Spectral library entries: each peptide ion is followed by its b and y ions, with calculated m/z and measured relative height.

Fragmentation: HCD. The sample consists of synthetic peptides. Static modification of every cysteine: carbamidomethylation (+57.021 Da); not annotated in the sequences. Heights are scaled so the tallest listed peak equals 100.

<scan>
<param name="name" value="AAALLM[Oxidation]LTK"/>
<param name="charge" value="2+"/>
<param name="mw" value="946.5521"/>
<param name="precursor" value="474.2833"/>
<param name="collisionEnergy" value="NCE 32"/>
<mz_array>143.081 621.364 805.485 214.119 734.448 508.280 361.245 248.160 367.728 147.113 876.522 327.203 311.186 403.246</mz_array>
<intensity_array>100 89 59 54 43 31 20 16 12 11 9 5 3 2</intensity_array>
<annotation>"b2" "y5" "y7" "b3" "y6" "y4" "y3" "y2" "y6^2+" "y1" "y8" "b4" "y5^2+" "y7^2+"</annotation>
</scan>

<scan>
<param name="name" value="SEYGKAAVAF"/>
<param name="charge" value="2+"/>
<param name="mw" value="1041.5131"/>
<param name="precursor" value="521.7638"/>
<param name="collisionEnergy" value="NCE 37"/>
<mz_array>166.086 217.082 237.123 707.336 636.299 806.404 380.145 663.382 826.446 565.262 437.167 606.361 877.441</mz_array>
<intensity_array>100 38 30 23 12 7 6 6 5 4 3 2 1</intensity_array>
<annotation>"y1" "b2" "y2" "b7" "b6" "b8" "b3" "y7" "y8" "b5" "b4" "y6" "b9"</annotation>
</scan>

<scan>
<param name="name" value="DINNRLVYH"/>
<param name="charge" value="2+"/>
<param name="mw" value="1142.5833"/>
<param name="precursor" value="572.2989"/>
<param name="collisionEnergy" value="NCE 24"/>
<mz_array>156.077 988.521 319.140 825.458 514.785 458.243 915.480 726.389 418.208 229.118 613.305 531.293 413.233 494.764 801.437 343.161 363.698 687.394</mz_array>
<intensity_array>100 68 55 47 26 13 8 7 6 4 4 3 2 2 2 1 1 1</intensity_array>
<annotation>"y1" "b8" "y2" "b7" "y8^2+" "y7^2+" "y7" "b6" "y3" "b2" "b5" "y4" "b7^2+" "b8^2+" "y6" "b3" "b6^2+" "y5"</annotation>
</scan>

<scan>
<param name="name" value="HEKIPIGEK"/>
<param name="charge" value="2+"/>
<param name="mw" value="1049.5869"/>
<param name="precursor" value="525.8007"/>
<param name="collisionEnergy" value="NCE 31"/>
<mz_array>543.314 267.109 784.493 913.535 147.113 508.288 333.177 656.398 452.748 904.489 718.425 395.204 276.155 775.446 446.261 359.716 388.227</mz_array>
<intensity_array>100 72 66 49 40 35 33 24 16 15 10 8 7 4 3 2 2</intensity_array>
<annotation>"y5" "b2" "y7" "y8" "y1" "b4" "y3" "y6" "b8^2+" "b8" "b6" "b3" "y2" "b7" "y4" "b6^2+" "b7^2+"</annotation>
</scan>

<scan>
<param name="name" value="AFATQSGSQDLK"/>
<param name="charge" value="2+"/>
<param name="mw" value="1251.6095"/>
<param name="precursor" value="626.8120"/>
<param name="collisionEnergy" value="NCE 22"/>
<mz_array>734.368 219.113 1034.511 963.474 517.759 647.336 862.427 290.150 391.198 482.241 519.256 260.197 147.113 591.293 606.288 375.224 431.717 590.314 993.427 1106.511 503.282 878.400 750.342 663.310</mz_array>
<intensity_array>100 80 73 68 54 54 54 50 34 32 23 18 17 17 14 10 10 9 9 7 6 4 3 2</intensity_array>
<annotation>"y7" "b2" "y10" "y9" "y10^2+" "y6" "y8" "b3" "b4" "y9^2+" "b5" "y2" "y1" "y11^2+" "b6" "y3" "y8^2+" "y5" "b10" "b11" "y4" "b9" "b8" "b7"</annotation>
</scan>

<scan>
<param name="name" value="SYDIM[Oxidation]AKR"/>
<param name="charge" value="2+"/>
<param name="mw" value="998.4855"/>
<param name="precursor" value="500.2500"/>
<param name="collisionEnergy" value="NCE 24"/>
<mz_array>749.397 375.202 366.130 521.286 251.103 634.370 456.734 317.689 175.119 374.251 303.214 479.214 626.249 697.286 825.381 912.461</mz_array>
<intensity_array>100 57 45 36 33 28 26 21 16 13 5 5 3 3 2 1</intensity_array>
<annotation>"y6" "y6^2+" "b3" "y4" "b2" "y5" "y7^2+" "y5^2+" "y1" "y3" "y2" "b4" "b5" "b6" "b7" "y7"</annotation>
</scan>

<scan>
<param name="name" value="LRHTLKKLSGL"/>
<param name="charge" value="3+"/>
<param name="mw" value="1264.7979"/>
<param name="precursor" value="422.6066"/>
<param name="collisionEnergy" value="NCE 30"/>
<mz_array>132.102 567.859 645.429 576.864 189.123 430.284 508.299 517.334 254.653 495.832 539.348 439.290 270.192 621.383 749.478 204.129 758.513 379.760 276.155 375.243 311.195 389.239 323.218 498.814 877.573 859.561</mz_array>
<intensity_array>100 96 87 86 67 65 64 62 61 58 53 48 45 44 38 30 23 22 17 16 12 12 11 6 6 4</intensity_array>
<annotation>"y1" "b10^2+" "y6" "y10^2+" "y2" "y8^2+" "b4" "y5" "b4^2+" "b8^2+" "b9^2+" "b7^2+" "b2" "b5" "b6" "b3^2+" "y7" "y7^2+" "y3" "b6^2+" "b5^2+" "y4" "y6^2+" "y9^2+" "b7" "y8"</annotation>
</scan>

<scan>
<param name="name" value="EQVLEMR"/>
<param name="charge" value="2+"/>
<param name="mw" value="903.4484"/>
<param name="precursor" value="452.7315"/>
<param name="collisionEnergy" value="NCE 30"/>
<mz_array>548.286 647.354 435.202 306.159 175.119 258.108 274.647 324.181 775.413</mz_array>
<intensity_array>100 96 70 67 25 20 4 3 3</intensity_array>
<annotation>"y4" "y5" "y3" "y2" "y1" "b2" "y4^2+" "y5^2+" "y6"</annotation>
</scan>

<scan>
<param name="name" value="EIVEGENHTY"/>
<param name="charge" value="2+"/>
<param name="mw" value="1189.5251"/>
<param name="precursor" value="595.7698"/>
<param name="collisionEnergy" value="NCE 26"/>
<mz_array>720.295 849.337 948.406 243.134 474.707 342.202 534.231 420.188 663.273 182.081 425.172 471.245 283.129 531.249 505.233 1061.490</mz_array>
<intensity_array>100 89 82 68 32 15 14 9 8 5 5 5 4 3 1 1</intensity_array>
<annotation>"y6" "y7" "y8" "b2" "y8^2+" "b3" "y4" "y3" "y5" "y1" "y7^2+" "b4" "y2" "y9^2+" "b9^2+" "y9"</annotation>
</scan>